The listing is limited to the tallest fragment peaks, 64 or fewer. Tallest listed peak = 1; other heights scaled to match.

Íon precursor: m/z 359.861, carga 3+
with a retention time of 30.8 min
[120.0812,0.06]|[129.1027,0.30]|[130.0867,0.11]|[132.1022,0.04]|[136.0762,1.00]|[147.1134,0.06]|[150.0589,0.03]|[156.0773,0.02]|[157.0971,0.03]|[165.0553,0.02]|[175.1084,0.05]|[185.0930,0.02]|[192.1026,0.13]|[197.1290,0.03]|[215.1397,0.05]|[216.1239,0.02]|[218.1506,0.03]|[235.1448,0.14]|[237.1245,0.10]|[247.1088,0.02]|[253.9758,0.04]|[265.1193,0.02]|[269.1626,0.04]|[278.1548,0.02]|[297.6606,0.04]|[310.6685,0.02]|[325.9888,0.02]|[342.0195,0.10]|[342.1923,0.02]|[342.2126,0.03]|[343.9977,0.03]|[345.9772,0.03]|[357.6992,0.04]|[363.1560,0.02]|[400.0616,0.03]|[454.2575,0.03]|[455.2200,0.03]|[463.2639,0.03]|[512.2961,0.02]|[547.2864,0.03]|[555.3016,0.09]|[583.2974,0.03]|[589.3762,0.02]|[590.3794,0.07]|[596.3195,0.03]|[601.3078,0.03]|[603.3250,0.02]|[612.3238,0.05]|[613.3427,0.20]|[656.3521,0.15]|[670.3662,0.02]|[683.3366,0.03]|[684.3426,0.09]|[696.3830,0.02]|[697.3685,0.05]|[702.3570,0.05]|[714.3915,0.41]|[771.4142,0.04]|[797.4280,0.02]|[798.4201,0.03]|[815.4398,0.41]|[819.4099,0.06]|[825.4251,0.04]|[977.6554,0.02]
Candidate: VYTTTRSHL, high, 99%
Modified residues: none | Elemental formula: C47H76N14O15 | Calculated mass: 1076.5615 Da | Intensity explained: 53% | Cleavages seen: 6 of 8 | Organism: Homo sapiens | Measured neutral mass: 1076.561 Da
Fragment ions:
- 132.1022: y1
- 136.0762: immonium Y
- 235.1448: a2
- 237.1245: int(YT-28)
- 247.1088: int(YT-18)
- 265.1193: int(YT)
- 269.1626: y2
- 357.6992: y6^2
- 512.2961: y4
- 596.3195: y5-17
- 613.3427: y5
- 696.3830: y6-18
- 697.3685: y6-17
- 714.3915: y6
- 797.4280: y7-18
- 798.4201: y7-17
- 815.4398: y7

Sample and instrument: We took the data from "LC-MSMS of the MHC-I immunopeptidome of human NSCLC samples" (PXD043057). Species of origin: Homo sapiens. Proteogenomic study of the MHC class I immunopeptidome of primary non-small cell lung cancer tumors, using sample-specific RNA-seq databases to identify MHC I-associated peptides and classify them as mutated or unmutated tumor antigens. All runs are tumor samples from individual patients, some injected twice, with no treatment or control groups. Recorded for this sample: material: lung tumor tissue; clinical group: non-small cell lung carcinoma; extract: MHC class I immunoprecipitation (W6/32), eluted peptides. Undigested sample; no protease applied. Acquisition instrument: orbitrap.